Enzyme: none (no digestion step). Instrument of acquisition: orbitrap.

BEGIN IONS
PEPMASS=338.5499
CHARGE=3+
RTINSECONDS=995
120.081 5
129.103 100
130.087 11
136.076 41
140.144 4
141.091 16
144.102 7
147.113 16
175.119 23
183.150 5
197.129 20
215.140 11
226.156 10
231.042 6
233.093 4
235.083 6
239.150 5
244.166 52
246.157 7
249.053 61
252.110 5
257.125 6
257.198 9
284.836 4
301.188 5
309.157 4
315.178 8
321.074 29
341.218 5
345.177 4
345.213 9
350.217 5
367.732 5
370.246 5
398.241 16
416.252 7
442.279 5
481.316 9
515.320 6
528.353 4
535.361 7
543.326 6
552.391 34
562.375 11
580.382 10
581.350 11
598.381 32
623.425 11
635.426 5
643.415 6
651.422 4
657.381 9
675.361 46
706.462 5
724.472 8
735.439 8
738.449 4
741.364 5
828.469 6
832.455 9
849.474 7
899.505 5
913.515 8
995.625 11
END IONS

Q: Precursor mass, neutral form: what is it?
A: (m/z − 1.00728) × 3 = 1012.628 Da.

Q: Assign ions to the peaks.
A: 147.113 is y1 +K; 244.166 is y2 +P; 345.213 is y3 +T; 416.252 is y4 +A; 515.320 is y5 +V; 643.415 is y6 +K; 129.103 is y1-H2O; 130.087 is y1-NH3; 226.156 is y2-H2O; 398.241 is y4-H2O; 481.316 is b4-H2O; 580.382 is b5-H2O; 651.422 is b6-H2O; 215.140 is a2

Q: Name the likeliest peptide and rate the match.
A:
- EIKKVATPK [0.99]

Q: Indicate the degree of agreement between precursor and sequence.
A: theoretical_mz=338.5500; error=-0.2 ppm.

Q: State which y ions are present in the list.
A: y1, y2, y3, y4, y5 and y6.